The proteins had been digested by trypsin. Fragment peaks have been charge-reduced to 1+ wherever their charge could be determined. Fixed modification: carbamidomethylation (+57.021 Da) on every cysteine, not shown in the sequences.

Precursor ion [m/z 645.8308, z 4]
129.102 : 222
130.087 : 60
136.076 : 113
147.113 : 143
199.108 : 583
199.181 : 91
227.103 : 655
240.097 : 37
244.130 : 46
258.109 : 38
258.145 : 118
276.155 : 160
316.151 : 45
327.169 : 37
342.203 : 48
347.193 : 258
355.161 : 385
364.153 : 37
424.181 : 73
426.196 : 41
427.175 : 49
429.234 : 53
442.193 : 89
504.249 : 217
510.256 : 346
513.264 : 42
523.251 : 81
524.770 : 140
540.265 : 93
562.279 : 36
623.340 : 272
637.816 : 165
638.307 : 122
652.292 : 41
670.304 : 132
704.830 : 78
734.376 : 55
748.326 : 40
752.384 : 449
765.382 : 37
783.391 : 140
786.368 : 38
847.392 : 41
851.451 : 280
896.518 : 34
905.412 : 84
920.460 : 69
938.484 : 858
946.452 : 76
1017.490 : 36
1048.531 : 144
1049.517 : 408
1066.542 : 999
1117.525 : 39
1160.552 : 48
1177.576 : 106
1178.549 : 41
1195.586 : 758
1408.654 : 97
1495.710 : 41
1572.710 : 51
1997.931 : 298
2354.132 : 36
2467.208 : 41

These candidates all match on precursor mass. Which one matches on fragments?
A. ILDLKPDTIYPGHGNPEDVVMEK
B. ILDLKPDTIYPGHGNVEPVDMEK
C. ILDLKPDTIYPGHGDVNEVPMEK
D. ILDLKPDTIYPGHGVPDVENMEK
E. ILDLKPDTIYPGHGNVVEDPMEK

E.

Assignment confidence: very high
Annotated peaks: [(752.384, "b14-NH3++"), (1997.931, "y18"), (129.102, "y1-H2O"), (504.249, "y4"), (276.155, "y2"), (147.113, "y1"), (258.145, "y2-H2O"), (136.076, "immonium Y"), (1177.576, "y21++"), (1408.654, "y13"), (199.181, "a2"), (704.830, "y13++"), (946.452, "y8"), (130.087, "y1-NH3"), (342.203, "b3"), (2467.208, "y22"), (847.392, "y7"), (748.326, "y6"), (1117.525, "y10"), (786.368, "y14++"), (2354.132, "y21"), (562.279, "y15+++"), (896.518, "b8")]